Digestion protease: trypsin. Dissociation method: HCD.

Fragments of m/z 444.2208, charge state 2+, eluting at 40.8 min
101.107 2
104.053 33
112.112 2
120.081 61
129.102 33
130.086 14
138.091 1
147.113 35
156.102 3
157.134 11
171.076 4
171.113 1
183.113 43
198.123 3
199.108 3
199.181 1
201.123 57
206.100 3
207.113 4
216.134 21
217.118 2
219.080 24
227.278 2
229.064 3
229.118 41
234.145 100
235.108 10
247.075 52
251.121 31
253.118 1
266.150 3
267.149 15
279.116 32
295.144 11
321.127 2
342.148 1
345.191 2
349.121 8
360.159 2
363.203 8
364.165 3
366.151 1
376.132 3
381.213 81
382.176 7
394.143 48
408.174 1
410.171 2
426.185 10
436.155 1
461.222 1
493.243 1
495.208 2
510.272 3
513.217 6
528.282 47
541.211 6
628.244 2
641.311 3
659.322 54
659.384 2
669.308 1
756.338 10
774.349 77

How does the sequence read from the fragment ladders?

Neutral precursor mass: 886.427 Da, from m/z 444.2208 at charge 2+.

y ladder from the C-terminus, baseline water + proton = 19.018:
y1 147.113: +128.095 = K
y2 234.145: +87.032 = S
y3 381.213: +147.068 = F
y4 528.282: +147.069 = F
y5 659.322: +131.040 = M
y6 774.349: +115.027 = D
Beyond the last y ion, up to the whole peptide (MH+): 113.09 = L/I

From the N-terminus, the b series, with one proton (1.007) as its origin:
b2 229.118: +228.111 = maybe D + L/I, or E + V, or M + P; order not shown
b3 360.159: +131.041 = M

LDMFFSK, calculated mass 886.426 Da, is the peptide that was matched. The steps do not tell L from I, so the letters chosen there are not shown by the ladders.

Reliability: very strong, 99%
Labelled peaks: 147.11 = y1+; 234.15 = y2+; 381.21 = y3+; 528.28 = y4+; 659.32 = y5+; 774.35 = y6+; 229.12 = b2+; 360.16 = b3+; 129.10 = y1-H2O+; 130.09 = y1-NH3+; 216.13 = y2-H2O+; 217.12 = y2-NH3+; 363.20 = y3-H2O+; 510.27 = y4-H2O+; 641.31 = y5-H2O+; 756.34 = y6-H2O+; 342.15 = b3-H2O+; 201.12 = a2+; 207.11 = internal FS-CO; 219.08 = internal DM-CO; 235.11 = internal FS; 247.08 = internal DM; 251.12 = internal MF-CO; 267.15 = internal FF-CO; 279.12 = internal MF; 295.14 = internal FF; 364.17 = internal FFS-H2O; 382.18 = internal FFS; 394.14 = internal DMF; 426.19 = internal MFF; 513.22 = internal MFFS; 541.21 = internal DMFF; 101.11 = K immonium; 104.05 = M immonium; 120.08 = F immonium